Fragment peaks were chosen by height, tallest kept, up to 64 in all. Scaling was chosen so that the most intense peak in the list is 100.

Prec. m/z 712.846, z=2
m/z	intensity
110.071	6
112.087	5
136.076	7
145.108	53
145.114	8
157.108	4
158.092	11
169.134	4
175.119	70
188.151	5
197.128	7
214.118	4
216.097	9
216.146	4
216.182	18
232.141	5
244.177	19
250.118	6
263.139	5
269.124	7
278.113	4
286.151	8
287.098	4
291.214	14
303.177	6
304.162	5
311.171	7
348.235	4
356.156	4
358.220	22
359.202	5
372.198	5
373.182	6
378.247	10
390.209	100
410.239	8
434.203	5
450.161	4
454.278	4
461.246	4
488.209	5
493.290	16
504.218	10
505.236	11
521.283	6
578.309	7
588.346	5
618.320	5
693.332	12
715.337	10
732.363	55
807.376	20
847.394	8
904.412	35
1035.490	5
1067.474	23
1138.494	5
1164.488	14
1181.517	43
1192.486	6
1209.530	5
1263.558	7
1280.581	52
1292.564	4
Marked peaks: 175.119 = y1, 303.177 = y2, 390.209 = y3, 505.236 = y4, 618.320 = y5, 732.363 = y6, 847.394 = y7, 904.412 = y8, 1067.474 = y9, 1181.517 = y10, 244.177 = b1, 358.220 = b2, 521.283 = b3, 578.309 = b4, 693.332 = b5, 807.376 = b6, 1035.490 = b8, 157.108 = y1-H2O, 158.092 = y1-NH3, 286.151 = y2-NH3, 372.198 = y3-H2O, 373.182 = y3-NH3, 488.209 = y4-NH3, 715.337 = y6-NH3, 1164.488 = y10-NH3, 216.182 = a1, 493.290 = a3, 216.097 = internal SQ, 250.118 = internal NY-CO, 278.113 = internal NY, 287.098 = internal GN[Deamidated]N, 450.161 = internal NYGN[Deamidated], 112.087 = imm. R-NH3, 136.076 = imm. Y, 145.108 = cleaved tag
Peptide: [iTRAQ4plex]-VNYGN[Deamidated]NIDSQR (confidence 99%)
Modified residues: an iTRAQ 4-plex tag on the N-terminus and deamidation on N5
Calculated mass: 1423.6814 Da
Backbone bonds with an ion: 10 of 10
Taxon: Mus musculus

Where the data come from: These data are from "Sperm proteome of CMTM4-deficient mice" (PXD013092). Organism of origin: Mus musculus. Experimental condition: material: sperm; itraq mix: Cmtm4 knockout and wild type. The digestion used trypsin. Acquisition was done on Q Exactive.